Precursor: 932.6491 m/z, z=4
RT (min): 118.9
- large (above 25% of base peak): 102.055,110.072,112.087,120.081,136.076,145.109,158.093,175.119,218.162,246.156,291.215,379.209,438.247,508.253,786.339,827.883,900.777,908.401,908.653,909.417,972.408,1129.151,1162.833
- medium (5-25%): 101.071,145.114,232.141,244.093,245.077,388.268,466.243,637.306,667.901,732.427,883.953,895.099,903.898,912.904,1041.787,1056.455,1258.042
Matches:
  [iTRAQ4plex]-TGYGGGFNERENVEYIEREES[Phospho]DGEYDEFGR (80%)
  [iTRAQ4plex]-TGYGGGFNERENVEY[Phospho]IEREESDGEYDEFGR (10%)
Source protein: Zinc finger Ran-binding domain-containing protein 2 (Zranb2, Q9R020) | Location: 100-129 | Taxon: Mus musculus | Precursor neutral mass: 3726.567 Da
Labelled peaks for the leading candidate: y(1) 175.119, y(2) 232.141, y(3) 379.209, y(4) 508.253, y(6) 786.339, y(8) 972.408, b(1) 246.156, b(3) 466.243, b(6) 637.306, b(14)++ 827.883, b(15)++ 909.417, y(1)-NH3 158.093, a(1) 218.162, a(3) 438.247, int. NE 244.093, int. DE 245.077, immonium E 102.055, immonium R-NH3 112.087, immonium F 120.081, immonium Y 136.076, cleaved tag 145.109

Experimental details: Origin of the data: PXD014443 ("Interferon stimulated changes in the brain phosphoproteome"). Sample: Mus musculus. Conditions of this sample: material: primary astrocytes; extract: singly phosphorylated peptides; fraction: 2. The enzyme used for digestion was trypsin. What were the spectra measured on? Q Exactive.